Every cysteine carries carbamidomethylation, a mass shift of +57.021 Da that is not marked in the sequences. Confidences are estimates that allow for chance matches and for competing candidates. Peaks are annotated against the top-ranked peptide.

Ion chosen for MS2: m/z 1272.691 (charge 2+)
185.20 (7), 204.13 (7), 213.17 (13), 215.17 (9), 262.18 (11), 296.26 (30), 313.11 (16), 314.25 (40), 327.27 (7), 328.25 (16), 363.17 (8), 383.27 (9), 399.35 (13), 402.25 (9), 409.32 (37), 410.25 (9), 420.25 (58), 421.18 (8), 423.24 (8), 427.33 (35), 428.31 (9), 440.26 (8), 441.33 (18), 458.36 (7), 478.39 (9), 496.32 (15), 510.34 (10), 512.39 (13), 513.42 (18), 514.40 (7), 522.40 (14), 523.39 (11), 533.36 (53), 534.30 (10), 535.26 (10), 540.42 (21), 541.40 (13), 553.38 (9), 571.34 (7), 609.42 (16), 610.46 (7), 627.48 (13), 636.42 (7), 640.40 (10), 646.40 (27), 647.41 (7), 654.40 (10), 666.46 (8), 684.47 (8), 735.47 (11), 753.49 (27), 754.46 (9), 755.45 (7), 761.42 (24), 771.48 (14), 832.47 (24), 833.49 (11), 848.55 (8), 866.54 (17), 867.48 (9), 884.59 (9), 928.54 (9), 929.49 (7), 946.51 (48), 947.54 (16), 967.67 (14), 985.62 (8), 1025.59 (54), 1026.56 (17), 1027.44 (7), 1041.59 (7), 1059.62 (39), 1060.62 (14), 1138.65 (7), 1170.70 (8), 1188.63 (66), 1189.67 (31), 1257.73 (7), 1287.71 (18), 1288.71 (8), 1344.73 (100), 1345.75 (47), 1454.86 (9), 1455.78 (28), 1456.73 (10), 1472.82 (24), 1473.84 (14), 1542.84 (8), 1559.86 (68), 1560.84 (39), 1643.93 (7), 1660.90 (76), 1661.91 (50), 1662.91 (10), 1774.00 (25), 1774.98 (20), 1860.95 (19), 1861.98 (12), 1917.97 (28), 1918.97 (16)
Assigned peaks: a(2) = 185.20; b(2) = 213.17; y(2) = 262.18; b(3)-H2O = 296.26; b(3) = 314.25; y(3) = 363.17; a(4) = 399.35; y(4)-H2O = 402.25; b(4)-H2O = 409.32; b(4)-H2O 13C = 410.25; y(4) = 420.25; y(4) 13C = 421.18; b(4) = 427.33; b(4) 13C = 428.31; a(5) = 512.39; b(5)-H2O = 522.40; y(5) = 533.36; y(5) 13C = 534.30; b(5) = 540.42; b(6)-H2O = 609.42; b(6) = 627.48; y(6) = 646.40; y(6) 13C = 647.41; b(7)-H2O = 666.46; b(7) = 684.47; b(8)-H2O = 753.49; b(8)-H2O 13C = 754.46; y(7) = 761.42; b(8) = 771.48; y(8) = 832.47; y(8) 13C = 833.49; b(9)-H2O = 866.54; b(9)-H2O 13C = 867.48; b(9) = 884.59; y(9)-H2O = 928.54; y(9) = 946.51; y(9) 13C = 947.54; b(10)-H2O = 967.67; b(10) = 985.62; y(10)-H2O = 1041.59; y(10) = 1059.62; y(10) 13C = 1060.62; y(11)-H2O = 1170.70; y(11) = 1188.63; y(11) 13C = 1189.67; b(13) = 1257.73; y(12) = 1287.71; y(12) 13C = 1288.71; y(13) = 1344.73; y(13) 13C = 1345.75; y(14)-NH3 = 1455.78; y(14)-NH3 13C = 1456.73; y(14) = 1472.82; y(14) 13C = 1473.84; y(15)-NH3 = 1542.84; y(15) = 1559.86; y(15) 13C = 1560.84; y(16)-NH3 = 1643.93; y(16) = 1660.90; y(16) 13C = 1661.91; y(17) = 1774.00; y(17) 13C = 1774.98; y(18) = 1860.95; y(18) 13C = 1861.98; y(19) = 1917.97; y(19) 13C = 1918.97
Interpretation: LVTLLSGSLTSQGVELNADILGTDK (prob. 0.99)
Modifications: none; Elemental formula: C110H190N28O40; Explained intensity: 79%; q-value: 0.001; Order taken from the database: L1-V2, D24-K25

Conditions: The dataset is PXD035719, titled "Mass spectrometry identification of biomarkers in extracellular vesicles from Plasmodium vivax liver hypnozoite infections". Plasma-derived extracellular vesicles from P. vivax-infected liver-chimeric FRG huHep mice were profiled by proteomics. Mice were uninfected, infected by mosquito bite or intravenous sporozoites, and some were treated with MMV048, tafenoquine or DMSO to enrich latent hypnozoites. The aim is to find parasite proteins in EVs as hypnozoite biomarkers. The sample: material: plasma extracellular vesicles. The proteins underwent trypsin digestion. Which instrument and fragmentation? Orbitrap Fusion Lumos and HCD. Fragments were measured at unit resolution, so match them within 0.5 m/z.